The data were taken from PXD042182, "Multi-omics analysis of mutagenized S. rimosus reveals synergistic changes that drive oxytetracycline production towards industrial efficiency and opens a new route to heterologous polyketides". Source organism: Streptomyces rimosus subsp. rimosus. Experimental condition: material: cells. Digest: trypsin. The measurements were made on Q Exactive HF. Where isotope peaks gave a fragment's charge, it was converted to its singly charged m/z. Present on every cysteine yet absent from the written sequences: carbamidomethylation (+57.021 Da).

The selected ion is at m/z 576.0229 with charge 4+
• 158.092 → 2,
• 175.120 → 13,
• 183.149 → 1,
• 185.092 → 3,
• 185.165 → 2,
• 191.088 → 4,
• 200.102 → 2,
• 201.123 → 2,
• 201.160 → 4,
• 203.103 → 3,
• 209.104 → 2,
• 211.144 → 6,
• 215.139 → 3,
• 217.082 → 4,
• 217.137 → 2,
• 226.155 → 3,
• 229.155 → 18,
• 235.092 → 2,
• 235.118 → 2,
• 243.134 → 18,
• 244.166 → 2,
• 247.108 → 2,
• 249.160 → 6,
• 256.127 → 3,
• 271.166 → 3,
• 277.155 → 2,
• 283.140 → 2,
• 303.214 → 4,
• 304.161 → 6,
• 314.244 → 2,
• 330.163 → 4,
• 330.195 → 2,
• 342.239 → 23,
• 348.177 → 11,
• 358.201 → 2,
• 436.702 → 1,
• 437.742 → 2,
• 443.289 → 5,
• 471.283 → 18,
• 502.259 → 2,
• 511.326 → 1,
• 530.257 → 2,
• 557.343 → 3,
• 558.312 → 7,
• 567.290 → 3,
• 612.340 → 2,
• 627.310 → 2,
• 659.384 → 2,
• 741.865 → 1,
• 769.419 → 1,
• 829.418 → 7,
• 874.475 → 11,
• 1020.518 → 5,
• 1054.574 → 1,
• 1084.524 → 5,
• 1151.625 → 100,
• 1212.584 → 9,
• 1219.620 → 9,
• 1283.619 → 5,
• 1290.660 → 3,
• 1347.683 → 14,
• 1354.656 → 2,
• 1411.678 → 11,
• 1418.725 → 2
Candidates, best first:
1. TTAAGAGMGTAGAAGAPGM[Oxidation]RPPEER (prob. 0.90)
Share of listed intensity explained: 24% | Bonds covered: 11 of 24 | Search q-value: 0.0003 | Protein: PRC-barrel domain protein (SRIMR7_11620, A0ABY3YY85) | Position in protein: 119-143 | Taxon: Streptomyces rimosus
Labelled peaks: 158.092 (y1-NH3) | 175.120 (y1) | 185.092 (b2-H2O) | 203.103 (b2) | 256.127 (b3-H2O) | 304.161 (y2) | 530.257 (b7) | 627.310 (y5) | 741.865 (y15++) | 1020.518 (y9-CH4SO) | 1084.524 (y9) | 1212.584 (y11) | 1219.620 (y12-CH4SO) | 1283.619 (y12) | 1290.660 (y13-CH4SO) | 1347.683 (y14-CH4SO) | 1354.656 (y13) | 1411.678 (y14) | 1418.725 (y15-CH4SO)